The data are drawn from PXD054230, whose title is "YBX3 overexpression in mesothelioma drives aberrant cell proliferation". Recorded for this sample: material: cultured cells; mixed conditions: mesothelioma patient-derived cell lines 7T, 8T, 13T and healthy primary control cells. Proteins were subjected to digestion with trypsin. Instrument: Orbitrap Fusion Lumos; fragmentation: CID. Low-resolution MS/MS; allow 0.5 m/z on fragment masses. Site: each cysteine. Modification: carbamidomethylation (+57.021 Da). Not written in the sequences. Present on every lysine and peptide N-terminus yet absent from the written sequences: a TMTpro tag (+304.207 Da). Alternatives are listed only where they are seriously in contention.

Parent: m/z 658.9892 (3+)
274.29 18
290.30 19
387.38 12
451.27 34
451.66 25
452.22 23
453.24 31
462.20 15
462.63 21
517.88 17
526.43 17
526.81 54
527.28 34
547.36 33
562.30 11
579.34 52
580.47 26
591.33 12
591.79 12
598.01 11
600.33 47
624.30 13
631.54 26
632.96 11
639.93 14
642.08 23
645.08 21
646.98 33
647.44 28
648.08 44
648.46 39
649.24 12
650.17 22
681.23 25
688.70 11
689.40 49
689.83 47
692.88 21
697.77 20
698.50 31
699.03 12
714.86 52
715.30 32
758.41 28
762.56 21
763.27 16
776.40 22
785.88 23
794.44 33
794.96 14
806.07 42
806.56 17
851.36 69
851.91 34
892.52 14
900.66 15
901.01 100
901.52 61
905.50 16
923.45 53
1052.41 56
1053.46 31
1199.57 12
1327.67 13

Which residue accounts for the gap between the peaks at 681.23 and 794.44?
Between the peaks lies a gap of 113.21, matching leucine or isoleucine (L/I), for which the residue mass is 113.08.

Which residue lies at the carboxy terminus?
Arginine [R].

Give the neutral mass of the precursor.
Taking the proton mass 1.00728 off the m/z and then multiplying by 3 gives 1973.946 Da.

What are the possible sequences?
TCDLEEFQTCLVR
Certainty: 0.99

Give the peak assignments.
* 274.29 = y2 or y4^2
* 387.38 = y3
* 462.20 = y7^2 or b5^2
* 517.88 = b6-18^2 or y8-18^2
* 526.81 = y8^2 or b6^2
* 547.36 = y4
* 591.33 = y9^2 or b7-18^2
* 600.33 = b7^2
* 648.08 = y10^2
* 648.46 = y5
* 681.23 = b3
* 714.86 = b9^2
* 776.40 = y6 or b4-18
* 794.44 = b4
* 794.96 = b10^2
* 851.36 = b11^2
* 901.01 = b12^2
* 905.50 = b5-18 or y7-18
* 923.45 = y7 or b5
* 1052.41 = y8 or b6
* 1199.57 = b7
* 1327.67 = b8

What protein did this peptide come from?
Zinc phosphodiesterase ELAC protein 2 (ELAC2, Q9BQ52), residues 631 to 643.

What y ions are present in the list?
y3, y4, y5 and y10.